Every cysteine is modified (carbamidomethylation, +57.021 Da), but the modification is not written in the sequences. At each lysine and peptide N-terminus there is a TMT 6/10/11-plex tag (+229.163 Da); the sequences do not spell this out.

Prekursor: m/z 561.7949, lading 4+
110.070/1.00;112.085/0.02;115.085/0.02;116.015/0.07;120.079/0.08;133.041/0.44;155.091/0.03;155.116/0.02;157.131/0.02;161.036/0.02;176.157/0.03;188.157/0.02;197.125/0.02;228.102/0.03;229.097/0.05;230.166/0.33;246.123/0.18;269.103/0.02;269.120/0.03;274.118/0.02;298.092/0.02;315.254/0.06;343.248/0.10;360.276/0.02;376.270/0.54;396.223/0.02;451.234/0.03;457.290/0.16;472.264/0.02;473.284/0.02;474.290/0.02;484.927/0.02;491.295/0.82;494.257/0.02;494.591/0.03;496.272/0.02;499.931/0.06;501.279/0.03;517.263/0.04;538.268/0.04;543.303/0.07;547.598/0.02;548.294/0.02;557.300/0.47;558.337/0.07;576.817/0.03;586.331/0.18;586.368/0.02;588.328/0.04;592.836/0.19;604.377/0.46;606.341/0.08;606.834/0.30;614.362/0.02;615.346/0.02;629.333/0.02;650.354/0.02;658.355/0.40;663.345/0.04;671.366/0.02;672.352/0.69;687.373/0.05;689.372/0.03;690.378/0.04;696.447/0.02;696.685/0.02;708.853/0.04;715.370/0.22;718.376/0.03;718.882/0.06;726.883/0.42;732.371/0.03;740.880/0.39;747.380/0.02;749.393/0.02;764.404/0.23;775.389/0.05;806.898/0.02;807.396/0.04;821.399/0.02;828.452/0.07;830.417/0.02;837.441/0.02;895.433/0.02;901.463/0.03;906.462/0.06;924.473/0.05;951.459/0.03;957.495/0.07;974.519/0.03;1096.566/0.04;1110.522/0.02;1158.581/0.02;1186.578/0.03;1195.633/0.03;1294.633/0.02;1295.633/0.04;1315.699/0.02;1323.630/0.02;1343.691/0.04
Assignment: INEEIERVMHCLDK
Match confidence: confident
Other possibilities: -
Calculated monoisotopic mass: 2243.1808 Da
Matched intensity: 73%
Bonds covered: 13 of 13
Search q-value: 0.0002
Assignments: 110.070 imm H, 491.295 y2, 672.352 b9^2, 376.270 y1, 557.300 b7^2, 604.377 y3, 133.041 imm C(cam), 740.880 b10^2, 230.166 intact tag, 606.834 b8^2, 764.404 y4, 715.370 b4, 586.331 b3, 246.123 int. CL-28, 457.290 b2, 343.248 b1, 957.495 b6, 558.337 a3, 828.452 b5, 315.254 a1, 687.373 a4, 1343.691 b9, 1096.566 b7-17, 663.345 b9-18^2, 708.853 y9^2, 951.459 y13^2, 494.591 b10^3 iso1, 451.234 y5^2, 901.463 y5, 732.371 b10-17^2, 1195.633 b8-17, 494.257 b10^3, 298.092 int. HC, 821.399 y11-17^2, 274.118 int. CL, 548.294 b7-18^2, 747.380 y4-17, 473.284 y2-18, 112.085 imm R-17, 1315.699 a9, 269.103 int. MH, 547.598 b11^3, 586.368 y3-18

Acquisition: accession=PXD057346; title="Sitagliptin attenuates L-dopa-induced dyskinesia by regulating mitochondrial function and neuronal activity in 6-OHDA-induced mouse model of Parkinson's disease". The sample was sourced from Mus musculus. The protease here was trypsin. The instrument was Orbitrap Exploris 240, and the fragmentation method was HCD.